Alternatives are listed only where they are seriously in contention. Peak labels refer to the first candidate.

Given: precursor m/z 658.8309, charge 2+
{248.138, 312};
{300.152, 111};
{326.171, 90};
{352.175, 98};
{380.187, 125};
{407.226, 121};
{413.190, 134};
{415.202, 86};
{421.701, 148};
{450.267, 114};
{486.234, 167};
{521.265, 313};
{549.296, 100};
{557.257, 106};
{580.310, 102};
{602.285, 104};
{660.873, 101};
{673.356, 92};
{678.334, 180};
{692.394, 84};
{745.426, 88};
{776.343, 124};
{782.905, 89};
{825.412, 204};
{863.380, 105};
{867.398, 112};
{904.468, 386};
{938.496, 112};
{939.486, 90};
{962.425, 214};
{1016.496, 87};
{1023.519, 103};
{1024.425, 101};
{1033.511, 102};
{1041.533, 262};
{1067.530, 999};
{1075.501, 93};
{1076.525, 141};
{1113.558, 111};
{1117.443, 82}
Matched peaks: 248.138 -> a2, 326.171 -> int PDL, 413.190 -> b3, 450.267 -> y4, 521.265 -> y9++, 692.394 -> y6, 867.398 -> b7, 904.468 -> y8, 1023.519 -> y9-H2O, 1041.533 -> y9
Leading candidate: [+57.0215]-AFHPDLEFVGK
Match confidence: more likely than not
Observed mass: 1315.647 Da

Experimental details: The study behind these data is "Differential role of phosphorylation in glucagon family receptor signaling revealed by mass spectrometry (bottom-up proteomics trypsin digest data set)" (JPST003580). In terms of species, the sample is from Homo sapiens. Protein cleavage by trypsin.